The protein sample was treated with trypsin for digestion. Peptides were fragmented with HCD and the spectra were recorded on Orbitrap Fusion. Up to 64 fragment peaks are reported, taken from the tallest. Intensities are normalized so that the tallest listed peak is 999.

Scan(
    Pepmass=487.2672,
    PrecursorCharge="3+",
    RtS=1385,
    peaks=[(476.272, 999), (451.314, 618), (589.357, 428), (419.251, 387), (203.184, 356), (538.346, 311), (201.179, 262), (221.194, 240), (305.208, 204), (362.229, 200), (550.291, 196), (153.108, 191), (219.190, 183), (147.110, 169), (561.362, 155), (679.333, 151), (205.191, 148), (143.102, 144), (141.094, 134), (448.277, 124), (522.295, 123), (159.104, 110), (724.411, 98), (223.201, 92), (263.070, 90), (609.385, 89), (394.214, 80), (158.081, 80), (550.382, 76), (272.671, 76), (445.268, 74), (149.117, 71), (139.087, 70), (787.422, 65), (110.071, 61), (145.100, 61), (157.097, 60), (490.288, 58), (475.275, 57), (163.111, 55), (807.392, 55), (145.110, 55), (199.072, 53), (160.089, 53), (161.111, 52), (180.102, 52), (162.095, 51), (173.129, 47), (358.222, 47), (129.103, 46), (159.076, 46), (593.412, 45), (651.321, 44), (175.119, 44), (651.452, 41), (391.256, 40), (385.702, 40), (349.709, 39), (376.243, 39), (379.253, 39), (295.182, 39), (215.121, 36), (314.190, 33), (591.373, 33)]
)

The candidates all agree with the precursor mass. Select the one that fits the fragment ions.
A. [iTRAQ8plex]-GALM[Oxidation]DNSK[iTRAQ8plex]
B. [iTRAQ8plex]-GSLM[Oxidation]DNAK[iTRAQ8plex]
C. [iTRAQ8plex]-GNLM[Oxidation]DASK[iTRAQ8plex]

Option C.

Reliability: firm
Labelled peaks:
451.314 → y1
538.346 → y2
609.385 → y3
724.411 → y4
362.229 → b1
476.272 → b2
589.357 → b3
591.373 → y3-H2O
787.422 → b5-CH4SO
448.277 → a2
561.362 → a3
305.208 → intact tag